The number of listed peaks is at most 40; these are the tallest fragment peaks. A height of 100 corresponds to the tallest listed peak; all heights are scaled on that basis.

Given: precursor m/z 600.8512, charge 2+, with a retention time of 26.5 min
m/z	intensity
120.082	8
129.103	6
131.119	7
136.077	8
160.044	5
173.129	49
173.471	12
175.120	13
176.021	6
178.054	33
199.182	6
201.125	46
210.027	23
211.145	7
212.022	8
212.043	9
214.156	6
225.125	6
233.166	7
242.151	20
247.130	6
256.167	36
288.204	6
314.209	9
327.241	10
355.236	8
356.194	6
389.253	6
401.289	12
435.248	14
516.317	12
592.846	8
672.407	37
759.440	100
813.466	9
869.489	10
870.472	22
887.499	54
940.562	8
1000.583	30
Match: SLLQSGVDIIR, very strong
Modifications: none
Chemical formula: C52H93N15O17
Calculated mass: 1199.6874 Da
Intensity explained: 65%
Bond coverage: 8 of 10
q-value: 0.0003
Protein: Corrinoid/iron-sulfur protein small subunit (acsD, Q1PYX6)
Organism: Kuenenia stuttgartiensis
Neutral mass: 1199.688 Da
Peptide ends: one end was not made by the enzyme
Residues the ladder does not order: S1-L2, G6-V7
Assigned peaks: 173.129 (a2), 175.120 (y1), 201.125 (b2), 214.156 (internal LQ-CO), 242.151 (internal LQ), 288.204 (y2), 314.209 (b3), 355.236 (internal LLQ), 401.289 (y3), 435.248 (y8-H2O^2+), 516.317 (y4), 672.407 (y6), 759.440 (y7), 869.489 (y8-H2O), 870.472 (y8-NH3), 887.499 (y8), 1000.583 (y9)

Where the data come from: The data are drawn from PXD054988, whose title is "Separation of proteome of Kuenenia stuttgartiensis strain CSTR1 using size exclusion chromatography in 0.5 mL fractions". The sample derives from Candidatus Kuenenia stuttgartensis. Experimental condition: run type: fraction series; strain: CSTR1; material: cell extract; extract: size exclusion fraction F17 (0.5 mL); fraction: F17. For digestion, trypsin was used. The peptide ions were fragmented by HCD; the mass spectrometer was Orbitrap Fusion.